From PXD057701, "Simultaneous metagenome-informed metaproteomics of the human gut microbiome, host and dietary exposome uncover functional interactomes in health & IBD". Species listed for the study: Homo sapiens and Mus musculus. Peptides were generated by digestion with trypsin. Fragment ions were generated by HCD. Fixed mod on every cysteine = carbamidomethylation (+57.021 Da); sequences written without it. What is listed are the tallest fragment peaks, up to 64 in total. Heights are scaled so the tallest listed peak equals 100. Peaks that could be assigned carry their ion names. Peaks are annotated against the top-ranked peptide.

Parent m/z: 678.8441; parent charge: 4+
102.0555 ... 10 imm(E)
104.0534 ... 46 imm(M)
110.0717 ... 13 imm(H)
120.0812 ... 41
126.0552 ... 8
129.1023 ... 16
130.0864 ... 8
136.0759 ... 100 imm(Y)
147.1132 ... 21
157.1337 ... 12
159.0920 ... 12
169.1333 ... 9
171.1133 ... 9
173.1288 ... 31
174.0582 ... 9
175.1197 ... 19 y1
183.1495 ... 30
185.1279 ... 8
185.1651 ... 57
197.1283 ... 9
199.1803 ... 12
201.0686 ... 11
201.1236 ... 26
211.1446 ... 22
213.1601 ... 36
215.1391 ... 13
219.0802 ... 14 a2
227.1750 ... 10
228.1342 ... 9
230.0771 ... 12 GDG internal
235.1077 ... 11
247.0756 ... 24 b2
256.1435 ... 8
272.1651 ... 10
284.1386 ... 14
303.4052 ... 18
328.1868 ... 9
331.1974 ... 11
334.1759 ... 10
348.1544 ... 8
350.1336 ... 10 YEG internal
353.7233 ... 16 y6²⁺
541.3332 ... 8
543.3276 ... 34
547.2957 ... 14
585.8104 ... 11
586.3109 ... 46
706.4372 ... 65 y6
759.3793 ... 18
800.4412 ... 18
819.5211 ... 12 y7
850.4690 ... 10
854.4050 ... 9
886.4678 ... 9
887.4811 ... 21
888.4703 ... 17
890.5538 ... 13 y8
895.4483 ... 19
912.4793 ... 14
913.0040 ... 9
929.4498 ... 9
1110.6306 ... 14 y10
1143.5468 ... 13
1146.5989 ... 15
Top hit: MDSGDGVTHTVPIYEGYALPHAILR
Posterior probability: 90%
Molecular formula: C121H186N32O37S | Calculated monoisotopic mass: 2711.3377 Da | Mass error: +3.5 ppm | Intensity explained: 31% | Backbone bonds with an ion: 6 of 24 | Cleavage: one end was not made by the enzyme | Order not shown by the fragments: M1-D2, S3-E15, G16-Y17, P20-L24